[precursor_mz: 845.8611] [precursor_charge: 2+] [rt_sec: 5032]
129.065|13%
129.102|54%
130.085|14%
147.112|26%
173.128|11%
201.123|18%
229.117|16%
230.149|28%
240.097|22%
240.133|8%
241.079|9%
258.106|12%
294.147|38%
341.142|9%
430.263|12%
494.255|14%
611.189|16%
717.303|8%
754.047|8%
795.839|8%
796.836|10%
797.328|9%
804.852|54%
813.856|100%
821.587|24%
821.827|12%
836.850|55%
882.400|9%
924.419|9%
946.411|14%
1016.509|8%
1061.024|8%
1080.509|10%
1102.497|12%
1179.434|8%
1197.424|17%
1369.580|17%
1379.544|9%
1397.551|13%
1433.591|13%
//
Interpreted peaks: y1 +K = 147.112, y2 +M(+15.99) = 294.147, y4 +TV = 494.255, y8 = 946.411, y10 +GV = 1102.497, y13 +TDD = 1433.591, y13^2 = 717.303, b2 +EQ = 258.106, b11 = 1197.424, b13 +TV = 1397.551, y1-H2O = 129.102, y1-NH3 = 130.085, y2-CH4SO = 230.149, y4-CH4SO = 430.263, b2-H2O = 240.097, b2-NH3 = 241.079, b3-H2O = 341.142, b11-H2O = 1179.434, b13-H2O = 1379.544, precursor-CH4SO^2 = 813.856, precursor-H2O^2 = 836.850
Top candidate: EQTDDGVSVEDTVM(+15.99)K and a sodium ion in place of a proton (+21.982 Da), position not fixed by the fragments, weak

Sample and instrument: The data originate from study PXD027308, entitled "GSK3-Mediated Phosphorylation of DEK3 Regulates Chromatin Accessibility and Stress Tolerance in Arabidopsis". Sample origin: Arabidopsis thaliana. Sample conditions: material: seedling nuclei; time: 10 days old; genotype: DEK3-GFP wild type; treatment: GFP immunoprecipitation; extract: anti-GFP pull-down of cross-linked nuclear extract. Proteolysis: trypsin. Mass spectrometer: Q Exactive. Fragmentation method: HCD.